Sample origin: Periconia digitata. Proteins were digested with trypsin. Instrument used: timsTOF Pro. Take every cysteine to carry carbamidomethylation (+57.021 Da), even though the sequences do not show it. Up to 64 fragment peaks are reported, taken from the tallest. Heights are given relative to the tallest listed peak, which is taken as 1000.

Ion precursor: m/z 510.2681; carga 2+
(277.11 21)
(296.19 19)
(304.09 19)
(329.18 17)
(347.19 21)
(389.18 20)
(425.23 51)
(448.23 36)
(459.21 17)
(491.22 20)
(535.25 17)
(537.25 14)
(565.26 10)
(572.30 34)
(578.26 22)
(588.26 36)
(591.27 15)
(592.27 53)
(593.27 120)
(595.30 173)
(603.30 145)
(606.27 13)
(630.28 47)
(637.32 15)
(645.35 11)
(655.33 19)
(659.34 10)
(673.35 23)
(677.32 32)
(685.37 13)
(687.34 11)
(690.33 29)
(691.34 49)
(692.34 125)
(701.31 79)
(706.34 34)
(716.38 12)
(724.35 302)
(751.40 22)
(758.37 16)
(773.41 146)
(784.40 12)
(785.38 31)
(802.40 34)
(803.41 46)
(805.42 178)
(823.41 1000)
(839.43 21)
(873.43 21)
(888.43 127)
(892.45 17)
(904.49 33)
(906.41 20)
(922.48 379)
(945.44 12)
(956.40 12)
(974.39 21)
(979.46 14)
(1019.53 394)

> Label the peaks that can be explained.
347.19 = y3 +EAK, 448.23 = y4 +T, 595.30 = y5 +F, 724.35 = y6 +E, 823.41 = y7 +V, 922.48 = y8 +V, 296.19 = b3 +PVV, 425.23 = b4 +E, 572.30 = b5 +F, 673.35 = b6 +T, 802.40 = b7 +E, 873.43 = b8 +A, 329.18 = y3-H2O, 706.34 = y6-H2O, 655.33 = b6-H2O, 1019.53 = parent, 277.11 = internal EF

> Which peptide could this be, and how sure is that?
PVVEFTEAK
Confidence: secure, 99%